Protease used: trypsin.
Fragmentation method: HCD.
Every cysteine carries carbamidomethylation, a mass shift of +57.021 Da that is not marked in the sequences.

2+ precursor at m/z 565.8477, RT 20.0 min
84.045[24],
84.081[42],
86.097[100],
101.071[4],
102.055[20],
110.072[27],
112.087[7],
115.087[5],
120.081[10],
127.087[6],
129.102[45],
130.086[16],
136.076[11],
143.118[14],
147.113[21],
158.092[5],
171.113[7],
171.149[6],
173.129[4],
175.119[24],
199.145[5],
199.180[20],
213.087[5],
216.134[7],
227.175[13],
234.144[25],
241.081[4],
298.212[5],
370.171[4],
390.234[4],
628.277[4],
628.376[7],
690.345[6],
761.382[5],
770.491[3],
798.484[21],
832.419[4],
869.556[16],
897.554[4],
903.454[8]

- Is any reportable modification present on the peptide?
  No modifications to list.

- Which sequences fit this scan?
  RIVATSLGVSK, 0.99

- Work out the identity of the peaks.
  86.097 is immonium L/I, 129.102 is y1-H2O, 84.081 is immonium K-NH3, 234.144 is y2, 798.484 is b8, 147.113 is y1, 869.556 is a9, 130.086 is y1-NH3, 216.134 is y2-H2O, 112.087 is immonium R-NH3, 628.376 is b6, 897.554 is b9, 390.234 is y4, 770.491 is a8
Likely interfering peptide: LLAAATTTPDR/2 at m/z 565.32, with 175.119 is y1, 227.175 is b2, 298.212 is b3, 690.345 is y6, 761.382 is y7, 832.419 is y8, 903.454 is y9